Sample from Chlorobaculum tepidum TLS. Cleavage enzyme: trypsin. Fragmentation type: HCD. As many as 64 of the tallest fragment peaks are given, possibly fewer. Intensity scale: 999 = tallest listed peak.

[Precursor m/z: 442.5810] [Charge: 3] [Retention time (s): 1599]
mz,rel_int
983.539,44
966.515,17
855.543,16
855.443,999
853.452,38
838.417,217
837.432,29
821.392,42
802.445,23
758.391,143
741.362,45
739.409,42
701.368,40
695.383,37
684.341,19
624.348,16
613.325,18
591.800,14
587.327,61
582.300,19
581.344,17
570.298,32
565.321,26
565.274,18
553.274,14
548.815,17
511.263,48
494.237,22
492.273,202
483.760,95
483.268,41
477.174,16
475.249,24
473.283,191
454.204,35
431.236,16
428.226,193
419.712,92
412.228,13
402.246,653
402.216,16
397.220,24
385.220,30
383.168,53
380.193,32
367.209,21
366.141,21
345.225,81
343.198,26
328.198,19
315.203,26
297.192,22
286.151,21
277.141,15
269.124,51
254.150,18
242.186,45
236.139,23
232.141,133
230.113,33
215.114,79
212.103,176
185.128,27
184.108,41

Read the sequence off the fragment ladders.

Given a precursor m/z of 442.5810 and a charge of 3+, the neutral mass equals 1324.721 Da.

Starting from water plus a proton (19.018), the y series reads from the C-terminus:
y2 232.141: +213.123 = possibly G + R, or N + V
y3 345.225: +113.084 = L/I
y4 402.246: +57.021 = G
y5 473.283: +71.037 = A
y6 587.327: +114.044 = N
y7 701.368: +114.041 = N
y8 758.391: +57.023 = G
y9 855.443: +97.052 = P
y10 983.539: +128.096 = K
Delta (MH+ - last y): 342.19 = possibly R + W

Take a proton (1.007) as the start and read the b series from the N-terminus:
b? 230.113: +229.106 = possibly Q + T
b? 343.198: +113.085 = L/I
b? 739.409: +396.211 = an open gap
b? 853.452: +114.043 = N

What the steps support is <gap 229.106>LKPGNNAGL<gap 213.123>; they leave the rest open. L is written for L/I.

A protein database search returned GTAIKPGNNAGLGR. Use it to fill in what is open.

Gap 229.106 -> GTA (229.106)
Gap 213.123 -> GR (213.123)
The whole peptide comes to 1324.721 Da, against 1324.721 measured.

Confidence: secure, 99%
Annotation: 855.44: y9, 402.25: y4, 838.42: y9-NH3, 492.27: y10²⁺, 428.23: y9²⁺, 473.28: y5, 212.10: b3-H2O, 758.39: y8, 232.14: y2, 483.76: y10-NH3²⁺, 419.71: y9-NH3²⁺, 345.23: y3, 215.11: y2-NH3, 587.33: y6, 383.17: internal PGNN, 269.12: internal PGN, 242.19: internal IK, 741.36: y8-NH3, 983.54: y10, 739.41: b8, 701.37: y7, 853.45: b9, 454.20: internal PGNNA, 230.11: b3, 570.30: y6-NH3, 385.22: y4-NH3, 185.13: internal AI, 315.20: a4, 343.20: b4, 397.22: internal KPGN, 328.20: y3-NH3, 684.34: y7-NH3, 548.82: y11²⁺, 966.52: y10-NH3